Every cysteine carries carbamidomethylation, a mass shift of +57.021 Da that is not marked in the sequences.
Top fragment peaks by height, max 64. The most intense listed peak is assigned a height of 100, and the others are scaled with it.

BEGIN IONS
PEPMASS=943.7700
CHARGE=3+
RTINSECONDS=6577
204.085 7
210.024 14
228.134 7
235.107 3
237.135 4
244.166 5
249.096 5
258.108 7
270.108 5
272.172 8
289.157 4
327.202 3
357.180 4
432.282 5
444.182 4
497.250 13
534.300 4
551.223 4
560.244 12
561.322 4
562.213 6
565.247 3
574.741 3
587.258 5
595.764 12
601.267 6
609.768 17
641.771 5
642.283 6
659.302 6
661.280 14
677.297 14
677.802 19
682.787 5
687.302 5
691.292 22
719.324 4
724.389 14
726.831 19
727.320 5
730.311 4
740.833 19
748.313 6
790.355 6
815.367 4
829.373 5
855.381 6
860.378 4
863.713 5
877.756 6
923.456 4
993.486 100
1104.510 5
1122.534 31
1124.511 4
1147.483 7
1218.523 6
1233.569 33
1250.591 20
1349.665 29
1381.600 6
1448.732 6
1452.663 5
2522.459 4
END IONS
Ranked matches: {"(+43.01)-EDRKDGSCGVAYVVQEPGDYEVSVK": 0.99}
Modifications: carbamylation on the N-terminus; Explained intensity: 64%; Bonds covered: 12 of 24; Protein: Filamin-A (FLNA, P21333); Position in protein: 2286-2310; Species: Homo sapiens; Measured neutral mass: 2828.288 Da; Stretches of unproven order: E1-R3, K4-D5, G6-V10, P17-D19, V22-K25
Labelled peaks: {"993.486": "y9", "1233.569": "y11-NH3", "1122.534": "y10", "1349.665": "y12", "691.292": "b12++", "1250.591": "y11", "740.833": "b13++", "609.768": "b11++", "724.389": "y6", "661.280": "internal PGDYEV", "497.250": "y9++", "228.134": "internal VQ", "1147.483": "b10", "258.108": "internal QE", "1448.732": "y13", "1218.523": "b11", "790.355": "b14++", "562.213": "internal PGDYE", "1381.600": "b12", "1104.510": "y10-H2O", "432.282": "y4", "270.108": "internal PGD", "687.302": "b5", "682.787": "b12-NH3++", "444.182": "b3", "357.180": "internal VQE", "561.322": "y5", "235.107": "internal AY", "565.247": "b10-H2O++", "327.202": "internal VVQ"}

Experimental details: The material is from Homo sapiens. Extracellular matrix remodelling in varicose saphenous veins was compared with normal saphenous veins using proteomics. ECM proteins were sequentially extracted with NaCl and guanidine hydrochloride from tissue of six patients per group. The sample: material: saphenous vein tissue; clinical group: varicose vein; extract: 4 M guanidine hydrochloride extract. Ions fragmented via HCD.